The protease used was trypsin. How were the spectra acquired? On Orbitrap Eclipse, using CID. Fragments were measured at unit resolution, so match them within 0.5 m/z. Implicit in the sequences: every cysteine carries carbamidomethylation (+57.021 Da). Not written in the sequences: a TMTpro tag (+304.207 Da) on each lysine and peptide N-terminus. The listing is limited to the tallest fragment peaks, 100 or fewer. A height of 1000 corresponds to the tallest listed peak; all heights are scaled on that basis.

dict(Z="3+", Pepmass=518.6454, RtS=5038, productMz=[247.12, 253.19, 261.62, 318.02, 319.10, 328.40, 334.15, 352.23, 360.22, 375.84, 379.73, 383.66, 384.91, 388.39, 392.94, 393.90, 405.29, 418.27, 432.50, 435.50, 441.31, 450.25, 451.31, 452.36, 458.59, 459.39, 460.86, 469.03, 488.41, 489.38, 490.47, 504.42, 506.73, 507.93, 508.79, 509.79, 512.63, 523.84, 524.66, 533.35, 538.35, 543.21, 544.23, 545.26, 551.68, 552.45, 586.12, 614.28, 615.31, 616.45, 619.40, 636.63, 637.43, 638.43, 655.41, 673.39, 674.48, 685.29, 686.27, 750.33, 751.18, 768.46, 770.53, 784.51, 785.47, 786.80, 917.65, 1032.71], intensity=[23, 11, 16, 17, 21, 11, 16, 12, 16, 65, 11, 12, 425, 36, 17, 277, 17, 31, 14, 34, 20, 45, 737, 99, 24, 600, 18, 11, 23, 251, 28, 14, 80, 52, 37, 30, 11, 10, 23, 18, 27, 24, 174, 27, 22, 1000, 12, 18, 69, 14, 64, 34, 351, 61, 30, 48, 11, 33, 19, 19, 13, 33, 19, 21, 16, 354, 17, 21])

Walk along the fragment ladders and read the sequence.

The neutral mass is 1552.914 Da for the 3+ precursor at m/z 518.6454.

y series, C-terminal residue first, counted from water plus a proton (19.018):
y1 451.31: +432.29 = K(+304.21)
y? 637.43: +186.12 = a gap that may be W, or A + D, or E + G, or S + V (this step gives no order)
y? 768.46: +131.03 = M
Last y ion to whole peptide (MH+): 785.46 = residues not identified by this step

We read the b series from the N-terminus, starting from a proton (1.007):
b1 418.27: +417.26 = L/I with the terminal +304.21
b2 489.38: +71.11 = A
b4 673.39: +184.01 = a gap that may be A + L/I, or P + S (this step gives no order)
b? 1032.71: +359.32 = residues not identified by this step
Remaining mass between the last b ion and MH+ - H2O: 503.20 = a gap that may be A + K(+304.21) (this step gives no order)

Joining the ladders at b 673.39 and y 768.46: 113.08 = L/I
Joining the ladders at b 1032.71 and y 637.43: 115.21 = D
Joining the ladders at b 1032.71 and y 451.31: 70.91 = A

Putting the steps together: LA[gap 184.01]LMDAK. This is not a full sequence. Each L may be isoleucine.

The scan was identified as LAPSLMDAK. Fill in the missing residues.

- PS: calculated 184.085, observed 184.01
Whole peptide: calculated 1552.914 Da, measured 1552.914.

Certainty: almost certain
Peak identities:
- 552.45: b8^2+
- 451.31: y1
- 459.39: b6^2+
- 384.91: y4^2+
- 637.43: y3
- 393.90: b5^2+
- 489.38: b2
- 452.36: y1 M+1
- 375.84: y4-H2O^2+
- 619.40: y3-H2O
- 638.43: y3 M+1
- 673.39: b4
- 450.25: b6-H2O^2+
- 768.46: y4
- 418.27: b1
- 655.41: b4-H2O
- 490.47: b2 M+1
- 1032.71: b7
- 674.48: b4 M+1